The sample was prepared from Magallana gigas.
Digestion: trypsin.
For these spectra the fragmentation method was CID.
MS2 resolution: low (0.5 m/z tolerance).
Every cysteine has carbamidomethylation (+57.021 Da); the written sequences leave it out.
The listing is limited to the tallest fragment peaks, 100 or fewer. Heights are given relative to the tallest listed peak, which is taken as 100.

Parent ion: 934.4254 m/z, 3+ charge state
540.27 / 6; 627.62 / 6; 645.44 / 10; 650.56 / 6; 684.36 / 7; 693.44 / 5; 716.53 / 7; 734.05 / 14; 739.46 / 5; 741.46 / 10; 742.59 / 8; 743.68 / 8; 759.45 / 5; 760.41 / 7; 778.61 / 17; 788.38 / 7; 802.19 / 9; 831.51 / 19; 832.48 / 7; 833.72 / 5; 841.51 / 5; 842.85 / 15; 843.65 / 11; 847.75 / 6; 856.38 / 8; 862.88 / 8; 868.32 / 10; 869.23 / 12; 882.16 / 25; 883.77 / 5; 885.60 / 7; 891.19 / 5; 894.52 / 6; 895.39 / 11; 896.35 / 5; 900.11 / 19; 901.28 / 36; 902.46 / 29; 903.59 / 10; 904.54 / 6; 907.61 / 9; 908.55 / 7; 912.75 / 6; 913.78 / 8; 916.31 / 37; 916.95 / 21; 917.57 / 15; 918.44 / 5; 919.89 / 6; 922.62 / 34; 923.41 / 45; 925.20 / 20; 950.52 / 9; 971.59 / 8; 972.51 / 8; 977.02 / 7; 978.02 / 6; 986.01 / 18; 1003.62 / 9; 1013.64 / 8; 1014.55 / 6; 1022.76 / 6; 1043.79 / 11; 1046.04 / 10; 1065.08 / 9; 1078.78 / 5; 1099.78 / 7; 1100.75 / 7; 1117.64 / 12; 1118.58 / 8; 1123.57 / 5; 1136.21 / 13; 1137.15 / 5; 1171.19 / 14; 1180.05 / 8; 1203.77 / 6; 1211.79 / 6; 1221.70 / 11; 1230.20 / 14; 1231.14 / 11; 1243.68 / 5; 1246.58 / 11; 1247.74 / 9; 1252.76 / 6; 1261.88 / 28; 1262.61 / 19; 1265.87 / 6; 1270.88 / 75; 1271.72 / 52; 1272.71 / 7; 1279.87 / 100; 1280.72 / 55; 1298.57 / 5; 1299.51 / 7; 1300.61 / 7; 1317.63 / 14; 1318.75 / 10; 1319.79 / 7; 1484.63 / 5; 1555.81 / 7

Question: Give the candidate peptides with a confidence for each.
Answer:
1. EIASDKDPDPDDSVAENTADANSTVPK	0.99

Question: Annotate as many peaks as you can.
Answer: 645.44 = y6+ | 716.53 = y7+ +A | 831.51 = y8+ +D | 1003.62 = y10+ +TA | 1117.64 = y11+ +N | 1246.58 = y12+ +E | 1317.63 = y13+ +A | 916.31 = y18++ | 759.45 = b7+ | 856.38 = b8+ +P | 971.59 = b9+ +D | 1298.57 = b12+ +PDD | 693.44 = b13++ +S | 1484.63 = b14+ +V | 1555.81 = b15+ +A | 778.61 = b15++ | 842.85 = b16++ +E | 900.11 = b17++ +N | 950.52 = b18++ +T | 986.01 = b19++ +A | 1043.79 = b20++ +D | 1136.21 = b22++ +AN | 1230.20 = b24++ +ST | 734.05 = b14-H2O++ | 1279.87 = b25++ or y25++ | 832.48 = y8+ 13C | 1118.58 = y11+ 13C | 1247.74 = y12+ 13C | 1318.75 = y13+ 13C

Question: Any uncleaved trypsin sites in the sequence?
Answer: Uncut after K6; total 1.

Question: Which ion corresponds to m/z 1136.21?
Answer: m/z 1136.21: b22++, the first 22 residues (EIASDKDPDPDDSVAENTADAN), charge 2+.